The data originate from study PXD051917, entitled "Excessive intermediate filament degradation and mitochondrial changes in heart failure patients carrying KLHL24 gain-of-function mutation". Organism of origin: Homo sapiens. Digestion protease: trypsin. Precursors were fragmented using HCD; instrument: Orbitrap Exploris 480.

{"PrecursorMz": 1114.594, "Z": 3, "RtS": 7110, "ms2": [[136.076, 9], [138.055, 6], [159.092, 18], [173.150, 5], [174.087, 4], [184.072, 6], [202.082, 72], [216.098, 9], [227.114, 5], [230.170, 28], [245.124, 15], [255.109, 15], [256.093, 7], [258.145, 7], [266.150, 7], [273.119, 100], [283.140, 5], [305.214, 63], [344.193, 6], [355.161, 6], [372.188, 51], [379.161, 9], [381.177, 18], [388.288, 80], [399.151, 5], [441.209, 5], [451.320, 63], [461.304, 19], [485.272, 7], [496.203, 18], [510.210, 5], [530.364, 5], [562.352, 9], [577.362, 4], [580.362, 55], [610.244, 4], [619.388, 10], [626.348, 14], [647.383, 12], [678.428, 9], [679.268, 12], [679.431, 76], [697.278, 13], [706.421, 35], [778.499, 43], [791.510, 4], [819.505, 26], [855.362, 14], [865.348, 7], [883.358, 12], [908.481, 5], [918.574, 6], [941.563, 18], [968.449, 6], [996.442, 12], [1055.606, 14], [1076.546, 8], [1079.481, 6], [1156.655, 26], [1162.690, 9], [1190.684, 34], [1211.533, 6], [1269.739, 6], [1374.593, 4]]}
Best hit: NSAVISWK(tmtpro)PPADDGGSWITNYVVEK(tmtpro) - 99%
Mods: a TMTpro tag on K8 and a TMTpro tag on K25
Monoisotopic mass: 3340.7589 Da
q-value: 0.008
Protein's organism: Homo sapiens
Ion assignments: 451.320 -> y1, 580.362 -> y2, 679.431 -> y3, 778.499 -> y4, 941.563 -> y5, 1055.606 -> y6, 1156.655 -> y7, 1269.739 -> y8, 1076.546 -> y17++, 202.082 -> b2, 273.119 -> b3, 372.188 -> b4, 485.272 -> b5, 1190.684 -> b8, 562.352 -> y2-H2O, 184.072 -> b2-H2O, 255.109 -> b3-H2O, 256.093 -> b3-NH3, 355.161 -> b4-NH3, 174.087 -> a2, 245.124 -> a3, 344.193 -> a4, 1162.690 -> a8, 216.098 -> int(TN), 258.145 -> int(SAV), 266.150 -> int(PPA), 379.161 -> int(TNY), 381.177 -> int(PPAD), 399.151 -> int(PADD), 496.203 -> int(PPADD), 530.364 -> int(K(tmtpro)P), 619.388 -> int(WK(tmtpro)), 706.421 -> int(SWK(tmtpro)), 819.505 -> int(ISWK(tmtpro)), 136.076 -> imm(Y), 159.092 -> imm(W), 305.214 -> intact tag